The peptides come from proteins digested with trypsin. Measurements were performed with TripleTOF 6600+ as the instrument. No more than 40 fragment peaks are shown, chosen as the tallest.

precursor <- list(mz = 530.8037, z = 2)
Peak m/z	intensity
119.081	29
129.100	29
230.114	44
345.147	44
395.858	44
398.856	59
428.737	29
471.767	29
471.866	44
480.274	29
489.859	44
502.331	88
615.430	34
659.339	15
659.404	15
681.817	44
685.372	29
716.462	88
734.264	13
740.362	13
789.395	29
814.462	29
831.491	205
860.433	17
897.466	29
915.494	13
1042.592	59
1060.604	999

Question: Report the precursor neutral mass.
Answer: It is 1059.593 Da, since (m/z − 1.00728) × 2 gives that value.

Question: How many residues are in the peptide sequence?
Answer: 9 residues.

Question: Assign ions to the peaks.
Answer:
* 1060.604 = prec
* 831.491 = y7
* 502.331 = y4
* 716.462 = y6
* 230.114 = b2
* 345.147 = b3
* 615.430 = y5
* 471.767 = y8-17^2
* 480.274 = y8^2
* 814.462 = y7-17
* 897.466 = b8-17

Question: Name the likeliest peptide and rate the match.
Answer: TQDTINKLK
Assignment confidence: almost certain, 99%

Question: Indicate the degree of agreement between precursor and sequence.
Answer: +0.4 ppm, based on a calculated m/z of 530.8035.

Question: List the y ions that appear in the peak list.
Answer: y4, y5, y6, y7 and y8.

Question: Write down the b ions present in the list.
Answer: b2 and b3.